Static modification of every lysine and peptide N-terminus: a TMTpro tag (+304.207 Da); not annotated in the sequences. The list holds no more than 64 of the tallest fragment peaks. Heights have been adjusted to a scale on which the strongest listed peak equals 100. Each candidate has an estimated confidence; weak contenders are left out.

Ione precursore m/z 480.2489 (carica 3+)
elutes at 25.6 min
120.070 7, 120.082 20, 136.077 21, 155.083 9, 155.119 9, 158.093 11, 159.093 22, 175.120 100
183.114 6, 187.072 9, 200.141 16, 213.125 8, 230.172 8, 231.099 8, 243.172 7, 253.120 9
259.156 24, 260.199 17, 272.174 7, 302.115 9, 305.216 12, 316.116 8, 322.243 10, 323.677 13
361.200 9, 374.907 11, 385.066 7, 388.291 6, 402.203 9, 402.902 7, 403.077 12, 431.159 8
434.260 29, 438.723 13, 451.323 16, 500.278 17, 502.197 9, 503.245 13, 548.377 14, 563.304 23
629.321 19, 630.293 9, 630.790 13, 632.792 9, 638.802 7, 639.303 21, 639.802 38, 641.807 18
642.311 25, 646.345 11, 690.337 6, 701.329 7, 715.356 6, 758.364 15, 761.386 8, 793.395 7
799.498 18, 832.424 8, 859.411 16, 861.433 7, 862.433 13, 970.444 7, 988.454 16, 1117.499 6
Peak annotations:
175.12,y1 +R
259.16,y3++ +WR
646.35,y4 +E
323.68,y4++
438.72,y6++ +TE
503.25,y7++ +E
434.26,b1 +E
563.30,b2 +E
793.40,b4 +TE
158.09,y1-NH3
500.28,y3-NH3
629.32,y4-NH3
758.36,y5-NH3
859.41,y6-NH3
988.45,y7-NH3
159.09,W immonium
305.22,cleaved tag
Rank 1: EETEEWRR (confidence 98%)
Modified residues: only the fixed ones | Chemical formula: C55[13C]7H96N16[15N]2O21 | Theoretical neutral mass: 1437.7173 Da | Precursor mass error: +5.3 ppm | Matched intensity: 41% | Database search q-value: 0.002 | Taxon: Mus musculus | Stretches of unproven order: T3-E4, W6-R7

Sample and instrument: Sample: Mus musculus. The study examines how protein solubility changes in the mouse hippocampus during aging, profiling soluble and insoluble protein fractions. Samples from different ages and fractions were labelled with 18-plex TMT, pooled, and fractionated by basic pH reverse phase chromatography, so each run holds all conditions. Recorded for this sample: run type: fraction series; material: hippocampus; fraction: 13. Cleaved with trypsin. Precursors were fragmented using HCD; instrument: Orbitrap Exploris 480.